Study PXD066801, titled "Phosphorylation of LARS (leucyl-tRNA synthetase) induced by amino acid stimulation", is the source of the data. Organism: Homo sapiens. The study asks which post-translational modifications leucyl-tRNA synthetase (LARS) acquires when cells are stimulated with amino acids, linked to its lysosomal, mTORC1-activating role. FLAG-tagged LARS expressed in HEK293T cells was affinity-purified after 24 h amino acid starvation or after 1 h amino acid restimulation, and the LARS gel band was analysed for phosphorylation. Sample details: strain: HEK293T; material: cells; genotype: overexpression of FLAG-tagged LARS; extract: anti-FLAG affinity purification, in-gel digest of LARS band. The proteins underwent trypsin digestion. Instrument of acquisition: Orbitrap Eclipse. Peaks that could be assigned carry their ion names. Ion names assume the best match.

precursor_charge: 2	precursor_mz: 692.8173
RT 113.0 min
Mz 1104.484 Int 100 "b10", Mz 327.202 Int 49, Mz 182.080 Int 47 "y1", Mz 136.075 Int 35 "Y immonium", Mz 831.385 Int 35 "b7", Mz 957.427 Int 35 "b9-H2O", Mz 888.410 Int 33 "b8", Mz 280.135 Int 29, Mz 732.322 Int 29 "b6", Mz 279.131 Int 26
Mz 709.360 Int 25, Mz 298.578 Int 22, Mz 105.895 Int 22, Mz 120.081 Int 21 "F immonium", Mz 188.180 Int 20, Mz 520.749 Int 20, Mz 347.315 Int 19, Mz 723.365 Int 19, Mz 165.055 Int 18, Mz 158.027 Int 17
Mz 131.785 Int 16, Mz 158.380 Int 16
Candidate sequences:
1) VPFC[Carbamidomethyl]PMVGSEVY (prob. 90%)
PTMs: carbamidomethylation on C4
Formula: C63H93N13O18S2
Precursor error: -0.2 ppm
Share of listed intensity explained: 51%
Bonds covered: 5 of 11
Measured neutral mass: 1383.620 Da
Cleavage: one end was not made by the enzyme
Residues the ladder does not order: V1-M6, S9-E10